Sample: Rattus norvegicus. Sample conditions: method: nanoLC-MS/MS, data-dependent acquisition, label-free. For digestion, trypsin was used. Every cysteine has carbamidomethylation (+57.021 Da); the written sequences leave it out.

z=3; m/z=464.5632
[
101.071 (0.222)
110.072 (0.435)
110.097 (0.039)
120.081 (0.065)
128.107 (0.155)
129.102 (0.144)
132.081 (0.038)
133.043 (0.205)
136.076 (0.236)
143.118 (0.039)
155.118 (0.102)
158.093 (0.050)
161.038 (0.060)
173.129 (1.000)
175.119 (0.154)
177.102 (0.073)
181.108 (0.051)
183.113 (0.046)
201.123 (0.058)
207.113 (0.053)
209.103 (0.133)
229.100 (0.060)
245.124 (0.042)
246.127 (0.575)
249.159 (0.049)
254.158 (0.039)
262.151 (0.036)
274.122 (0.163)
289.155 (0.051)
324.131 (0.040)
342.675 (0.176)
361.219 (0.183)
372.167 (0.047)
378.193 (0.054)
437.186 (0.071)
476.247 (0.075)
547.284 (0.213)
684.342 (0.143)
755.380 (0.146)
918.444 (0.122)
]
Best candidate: TVCLYAHADVSR
Confidence: 99%
Also possible: nothing close
Mods: only the fixed ones; Calculated monoisotopic mass: 1390.6663 Da; Explained intensity: 79%; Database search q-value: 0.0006; Source protein: C-reactive protein (Crp, P48199); Organism: Rattus norvegicus; Observed mass: 1390.668 Da; Residues the ladder does not order: T1-V2, C3-L4
What each peak is:
110.072 imm(H)
133.043 imm(C(cam))
136.076 imm(Y)
158.093 y1-NH3
173.129 a2
175.119 y1
181.108 int AH-CO
183.113 b2-H2O
201.123 b2
209.103 int AH
245.124 y2-NH3
246.127 int CL-CO
262.151 y2
274.122 int CL
324.131 int HAD
342.675 y6++
361.219 y3
372.167 int YAH
378.193 y7++
437.186 int CLY
476.247 y4
547.284 y5
684.342 y6
755.380 y7
918.444 y8